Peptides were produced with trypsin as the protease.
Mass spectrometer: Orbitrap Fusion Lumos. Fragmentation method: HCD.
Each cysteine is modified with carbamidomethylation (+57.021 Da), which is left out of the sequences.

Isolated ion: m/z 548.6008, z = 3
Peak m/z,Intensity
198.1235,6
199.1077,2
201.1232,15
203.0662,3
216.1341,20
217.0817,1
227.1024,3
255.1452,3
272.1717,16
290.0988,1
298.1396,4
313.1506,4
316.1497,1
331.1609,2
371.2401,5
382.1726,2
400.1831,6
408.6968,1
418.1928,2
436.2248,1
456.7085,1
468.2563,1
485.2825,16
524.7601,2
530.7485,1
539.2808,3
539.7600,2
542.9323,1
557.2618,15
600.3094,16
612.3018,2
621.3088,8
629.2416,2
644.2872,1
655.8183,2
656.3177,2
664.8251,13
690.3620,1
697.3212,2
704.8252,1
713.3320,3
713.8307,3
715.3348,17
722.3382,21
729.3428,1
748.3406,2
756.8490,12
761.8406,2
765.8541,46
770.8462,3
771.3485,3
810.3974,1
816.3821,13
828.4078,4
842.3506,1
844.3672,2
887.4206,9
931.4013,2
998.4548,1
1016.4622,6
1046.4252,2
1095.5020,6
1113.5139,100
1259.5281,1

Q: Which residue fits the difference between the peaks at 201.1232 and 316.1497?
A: Difference 115.0265, in line with aspartate (D) (residue mass 115.0269).

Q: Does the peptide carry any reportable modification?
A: Nope.

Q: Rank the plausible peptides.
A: LSDSKPEATDDNVPR (prob. 0.99)

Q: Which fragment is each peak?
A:
int SK-H2O: 198.12
int PE-CO: 199.11
b2: 201.12
int SD: 203.07
int SK: 216.13
int TD: 217.08
int PE: 227.10
y2-NH3: 255.15
y2: 272.17
int SDS: 290.10
b3-H2O: 298.14
int DSK-H2O: 313.15
b3: 316.15
int DSK: 331.16
y3: 371.24
y7-NH3++: 400.18
y7++: 408.70
int SDSK: 418.19
y4-NH3: 468.26
y4: 485.28
y10++: 557.26
y5: 600.31
y11-H2O++: 612.30
y11++: 621.31
int PEATDD: 629.24
y12-H2O++: 655.82
y12-NH3++: 656.32
y12++: 664.83
y6-H2O: 697.32
y13-H2O++: 713.33
y13-NH3++: 713.83
y6: 715.33
y13++: 722.34
y14-H2O++: 756.85
y14++: 765.85
b8-H2O: 810.40
y7: 816.38
b8: 828.41
y8: 887.42
y9-H2O: 998.45
y9: 1016.46
y10-H2O: 1095.50
y10: 1113.51

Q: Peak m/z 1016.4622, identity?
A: The peak at m/z 1016.4622 is the ion y9, which here means the last 9 residues (EATDDNVPR), charge 1+.

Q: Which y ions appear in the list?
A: y2, y3, y4, y5, y6, y7, y8, y9, y10, y11, y12, y13 and y14.

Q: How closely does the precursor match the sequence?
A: Against the calculated m/z of 548.6006, the error is +0.4 ppm.